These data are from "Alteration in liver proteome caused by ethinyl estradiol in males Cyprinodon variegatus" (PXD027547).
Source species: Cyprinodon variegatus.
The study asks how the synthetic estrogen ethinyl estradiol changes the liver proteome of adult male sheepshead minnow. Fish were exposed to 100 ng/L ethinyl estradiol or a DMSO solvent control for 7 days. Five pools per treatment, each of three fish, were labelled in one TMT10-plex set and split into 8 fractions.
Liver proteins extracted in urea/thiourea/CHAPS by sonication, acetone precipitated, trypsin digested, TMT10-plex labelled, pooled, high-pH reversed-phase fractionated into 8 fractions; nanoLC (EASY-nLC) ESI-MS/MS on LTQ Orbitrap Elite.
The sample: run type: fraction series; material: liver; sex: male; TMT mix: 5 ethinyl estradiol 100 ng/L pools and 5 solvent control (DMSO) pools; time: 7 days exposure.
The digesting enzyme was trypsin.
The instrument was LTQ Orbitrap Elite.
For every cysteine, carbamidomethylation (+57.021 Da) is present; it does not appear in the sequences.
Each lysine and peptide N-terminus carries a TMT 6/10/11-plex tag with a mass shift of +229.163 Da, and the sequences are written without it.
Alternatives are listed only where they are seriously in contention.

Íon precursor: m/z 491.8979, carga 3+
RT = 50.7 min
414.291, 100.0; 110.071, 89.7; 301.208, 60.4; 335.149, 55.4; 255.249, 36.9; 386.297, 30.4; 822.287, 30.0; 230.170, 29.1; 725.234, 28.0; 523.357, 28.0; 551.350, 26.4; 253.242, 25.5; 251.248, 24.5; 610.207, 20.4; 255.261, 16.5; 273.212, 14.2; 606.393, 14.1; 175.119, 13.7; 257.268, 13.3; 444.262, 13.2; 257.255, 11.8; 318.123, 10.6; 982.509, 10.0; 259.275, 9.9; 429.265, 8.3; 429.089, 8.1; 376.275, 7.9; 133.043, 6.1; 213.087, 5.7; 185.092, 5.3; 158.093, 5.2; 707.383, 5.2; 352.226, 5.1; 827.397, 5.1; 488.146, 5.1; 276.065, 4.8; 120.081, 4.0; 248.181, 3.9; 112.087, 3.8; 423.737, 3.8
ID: ALHTPDCDCR
Confidence in the match: secure
Molecular formula: C56[13C]4H97N18[15N]O20S2
Theoretical neutral mass: 1472.6703 Da
Mass error: +1.0 ppm
Intensity explained: 72%
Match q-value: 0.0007
Precursor neutral mass: 1472.672 Da
Specificity: one end was not made by the enzyme
Explained peaks: 110.071 is immonium H, 112.087 is immonium R-NH3, 133.043 is immonium C(cam), 158.093 is y1-NH3, 175.119 is y1, 185.092 is int(PD-CO), 213.087 is int(PD), 230.170 is cleaved tag, 273.212 is a1, 276.065 is int(DC), 301.208 is b1, 318.123 is y2-NH3, 335.149 is y2, 386.297 is a2, 414.291 is b2, 423.737 is b6-H2O^2, 488.146 is int(PDCD), 523.357 is a3, 551.350 is b3, 610.207 is y4, 725.234 is y5, 822.287 is y6